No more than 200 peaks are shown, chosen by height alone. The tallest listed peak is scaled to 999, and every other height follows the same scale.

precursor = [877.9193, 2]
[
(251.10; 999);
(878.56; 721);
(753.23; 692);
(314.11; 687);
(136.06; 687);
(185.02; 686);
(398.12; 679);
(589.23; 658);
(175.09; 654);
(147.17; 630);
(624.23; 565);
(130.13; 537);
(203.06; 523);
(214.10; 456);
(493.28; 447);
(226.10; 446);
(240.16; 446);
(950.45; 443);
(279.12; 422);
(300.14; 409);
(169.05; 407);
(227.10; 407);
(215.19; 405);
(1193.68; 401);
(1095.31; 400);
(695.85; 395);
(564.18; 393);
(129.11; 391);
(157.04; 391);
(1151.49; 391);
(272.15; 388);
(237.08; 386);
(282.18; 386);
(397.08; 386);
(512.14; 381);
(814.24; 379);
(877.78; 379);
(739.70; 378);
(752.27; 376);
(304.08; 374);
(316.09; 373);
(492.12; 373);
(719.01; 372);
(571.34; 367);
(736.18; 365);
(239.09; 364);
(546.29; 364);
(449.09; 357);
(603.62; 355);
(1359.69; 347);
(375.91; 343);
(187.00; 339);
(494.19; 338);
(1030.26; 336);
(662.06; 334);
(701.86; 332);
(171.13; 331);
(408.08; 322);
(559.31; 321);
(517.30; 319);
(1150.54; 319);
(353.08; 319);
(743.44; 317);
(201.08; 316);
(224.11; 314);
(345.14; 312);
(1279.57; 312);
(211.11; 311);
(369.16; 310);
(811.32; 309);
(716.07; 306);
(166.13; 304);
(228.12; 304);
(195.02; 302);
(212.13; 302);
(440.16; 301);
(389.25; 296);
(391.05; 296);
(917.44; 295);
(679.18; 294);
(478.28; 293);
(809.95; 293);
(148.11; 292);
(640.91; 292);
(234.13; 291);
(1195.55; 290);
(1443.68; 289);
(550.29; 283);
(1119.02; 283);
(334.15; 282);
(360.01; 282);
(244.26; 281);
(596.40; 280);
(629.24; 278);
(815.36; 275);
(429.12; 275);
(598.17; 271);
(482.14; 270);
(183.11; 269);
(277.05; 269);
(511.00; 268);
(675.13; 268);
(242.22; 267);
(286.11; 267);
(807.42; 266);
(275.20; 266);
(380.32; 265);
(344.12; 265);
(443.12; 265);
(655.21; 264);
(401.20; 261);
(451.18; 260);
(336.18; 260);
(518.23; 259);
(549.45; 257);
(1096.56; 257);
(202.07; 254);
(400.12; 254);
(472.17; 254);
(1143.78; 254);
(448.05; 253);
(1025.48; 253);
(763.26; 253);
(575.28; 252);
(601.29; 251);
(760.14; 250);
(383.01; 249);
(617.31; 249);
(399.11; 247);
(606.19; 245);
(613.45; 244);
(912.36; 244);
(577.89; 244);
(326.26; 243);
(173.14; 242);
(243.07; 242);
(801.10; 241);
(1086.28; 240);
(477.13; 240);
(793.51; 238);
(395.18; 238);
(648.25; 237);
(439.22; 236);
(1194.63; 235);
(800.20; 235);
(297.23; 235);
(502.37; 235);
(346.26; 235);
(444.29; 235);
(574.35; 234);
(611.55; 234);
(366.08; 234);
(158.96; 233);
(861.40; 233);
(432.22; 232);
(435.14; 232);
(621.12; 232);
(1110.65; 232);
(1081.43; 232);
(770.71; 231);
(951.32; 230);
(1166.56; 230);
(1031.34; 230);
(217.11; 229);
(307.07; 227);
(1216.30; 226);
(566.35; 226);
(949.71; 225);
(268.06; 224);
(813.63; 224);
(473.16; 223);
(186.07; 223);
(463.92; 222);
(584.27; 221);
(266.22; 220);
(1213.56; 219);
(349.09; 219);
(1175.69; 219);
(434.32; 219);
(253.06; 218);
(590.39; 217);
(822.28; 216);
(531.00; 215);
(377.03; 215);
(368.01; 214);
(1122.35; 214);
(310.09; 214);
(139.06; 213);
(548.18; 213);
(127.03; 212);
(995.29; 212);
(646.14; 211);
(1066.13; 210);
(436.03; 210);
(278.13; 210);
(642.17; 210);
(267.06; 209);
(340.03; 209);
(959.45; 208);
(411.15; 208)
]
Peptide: no reliable match
Neutral mass: 1753.824 Da

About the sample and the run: The material is from Rattus norvegicus. For these measurements the instrument was Orbitrap Fusion Lumos. Fragment masses are of low resolution, good to about 0.5 m/z.